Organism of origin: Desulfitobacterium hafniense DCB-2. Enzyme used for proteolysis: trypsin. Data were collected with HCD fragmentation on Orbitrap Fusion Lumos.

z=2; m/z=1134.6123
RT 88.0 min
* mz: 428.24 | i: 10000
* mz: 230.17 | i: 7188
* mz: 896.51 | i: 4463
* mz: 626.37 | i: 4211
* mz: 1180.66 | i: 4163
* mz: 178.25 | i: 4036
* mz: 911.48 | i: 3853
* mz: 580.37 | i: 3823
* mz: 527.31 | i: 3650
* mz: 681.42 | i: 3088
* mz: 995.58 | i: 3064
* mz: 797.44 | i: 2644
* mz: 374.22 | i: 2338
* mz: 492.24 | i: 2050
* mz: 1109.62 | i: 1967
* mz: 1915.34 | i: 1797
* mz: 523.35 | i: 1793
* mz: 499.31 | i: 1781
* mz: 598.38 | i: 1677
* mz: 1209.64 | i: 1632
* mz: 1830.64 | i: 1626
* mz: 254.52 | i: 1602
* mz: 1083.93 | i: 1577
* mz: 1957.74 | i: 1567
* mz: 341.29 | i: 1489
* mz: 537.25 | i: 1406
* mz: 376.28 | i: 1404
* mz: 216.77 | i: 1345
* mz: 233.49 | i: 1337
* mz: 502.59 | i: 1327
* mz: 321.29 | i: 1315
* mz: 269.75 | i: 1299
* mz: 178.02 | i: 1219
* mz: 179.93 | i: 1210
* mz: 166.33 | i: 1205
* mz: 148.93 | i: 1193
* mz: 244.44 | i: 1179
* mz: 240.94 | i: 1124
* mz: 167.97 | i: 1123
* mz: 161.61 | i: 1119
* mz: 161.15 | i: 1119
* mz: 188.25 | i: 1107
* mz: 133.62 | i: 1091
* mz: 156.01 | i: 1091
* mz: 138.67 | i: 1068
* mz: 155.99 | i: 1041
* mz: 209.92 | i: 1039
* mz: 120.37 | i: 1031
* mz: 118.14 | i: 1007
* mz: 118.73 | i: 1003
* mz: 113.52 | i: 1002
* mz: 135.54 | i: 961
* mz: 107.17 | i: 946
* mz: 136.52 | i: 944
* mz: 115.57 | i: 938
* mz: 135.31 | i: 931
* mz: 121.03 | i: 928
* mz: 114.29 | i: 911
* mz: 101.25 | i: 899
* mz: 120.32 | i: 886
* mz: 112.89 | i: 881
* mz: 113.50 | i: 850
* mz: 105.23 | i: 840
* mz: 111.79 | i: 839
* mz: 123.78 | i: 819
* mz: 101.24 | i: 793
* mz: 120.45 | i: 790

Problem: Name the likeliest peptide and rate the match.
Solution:
1) (+229.16)-M(+15.99)DVVGNNIANVNTTGFK(+229.16) - 0.99

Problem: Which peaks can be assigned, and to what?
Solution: 376.28 y1, 523.35 y2, 580.37 y3, 681.42 y4, 896.51 y6, 995.58 y7, 1109.62 y8, 1180.66 y9, 492.24 b2, 428.24 b2-CH4SO, 527.31 b3-CH4SO, 626.37 b4-CH4SO, 797.44 b6-CH4SO, 911.48 b7-CH4SO, 230.17 intact tag

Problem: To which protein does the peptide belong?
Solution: Flagellar hook protein FlgE (Dhaf_4124, B8FTP1), residues 19 to 35.

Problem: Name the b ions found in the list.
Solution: b2.